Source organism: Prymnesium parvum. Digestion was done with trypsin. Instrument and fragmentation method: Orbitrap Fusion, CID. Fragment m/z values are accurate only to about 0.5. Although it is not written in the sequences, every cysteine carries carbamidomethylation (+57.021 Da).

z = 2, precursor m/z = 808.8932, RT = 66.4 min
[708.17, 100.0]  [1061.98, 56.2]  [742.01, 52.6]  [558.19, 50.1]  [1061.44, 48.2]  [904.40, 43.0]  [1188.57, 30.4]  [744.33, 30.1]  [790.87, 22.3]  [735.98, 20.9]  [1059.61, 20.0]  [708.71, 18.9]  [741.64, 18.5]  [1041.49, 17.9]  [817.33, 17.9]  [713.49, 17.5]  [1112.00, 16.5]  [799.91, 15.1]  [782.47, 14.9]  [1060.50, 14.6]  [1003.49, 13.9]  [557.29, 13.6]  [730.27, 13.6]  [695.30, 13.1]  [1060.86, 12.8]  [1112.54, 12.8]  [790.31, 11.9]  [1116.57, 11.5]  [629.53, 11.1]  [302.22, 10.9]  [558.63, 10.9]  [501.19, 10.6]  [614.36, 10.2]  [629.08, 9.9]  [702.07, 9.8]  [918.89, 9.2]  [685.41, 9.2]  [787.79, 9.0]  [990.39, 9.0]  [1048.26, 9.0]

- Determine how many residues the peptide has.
  It contains 17 residues.

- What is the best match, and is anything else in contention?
  1. DSLLGAGVSSTAGPNDR [secure, 99%]

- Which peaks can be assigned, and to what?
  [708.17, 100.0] [y15^2]  [1061.98, 56.2] [n/a]  [742.01, 52.6] [n/a]  [558.19, 50.1] [y5]  [1061.44, 48.2] [n/a]  [904.40, 43.0] [y9]  [1188.57, 30.4] [y13]  [744.33, 30.1] [n/a]  [790.87, 22.3] [n/a]  [735.98, 20.9] [n/a]  [1059.61, 20.0] [b12]  [708.71, 18.9] [n/a]  [741.64, 18.5] [n/a]  [1041.49, 17.9] [b12-H2O]  [817.33, 17.9] [y8]  [713.49, 17.5] [b8]  [1112.00, 16.5] [n/a]  [799.91, 15.1] [precursor-H2O^2]  [782.47, 14.9] [b9-H2O]  [1060.50, 14.6] [y11]  [1003.49, 13.9] [y10]  [557.29, 13.6] [b6]  [730.27, 13.6] [y7]  [695.30, 13.1] [b8-H2O]  [1060.86, 12.8] [n/a]  [1112.54, 12.8] [n/a]  [790.31, 11.9] [n/a]  [1116.57, 11.5] [b13]  [629.53, 11.1] [n/a]  [302.22, 10.9] [n/a]  [558.63, 10.9] [n/a]  [501.19, 10.6] [y4]  [614.36, 10.2] [b7]  [629.08, 9.9] [n/a]  [702.07, 9.8] [n/a]  [918.89, 9.2] [n/a]  [685.41, 9.2] [a8]  [787.79, 9.0] [n/a]  [990.39, 9.0] [n/a]  [1048.26, 9.0] [n/a]

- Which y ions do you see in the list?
  y4, y5, y7, y8, y9, y10, y11, y13 and y15.

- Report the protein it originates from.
  V-SNARE coiled-coil homology domain-containing protein (AB1Y20_023146, A0AB34JD91), residues 7 to 23.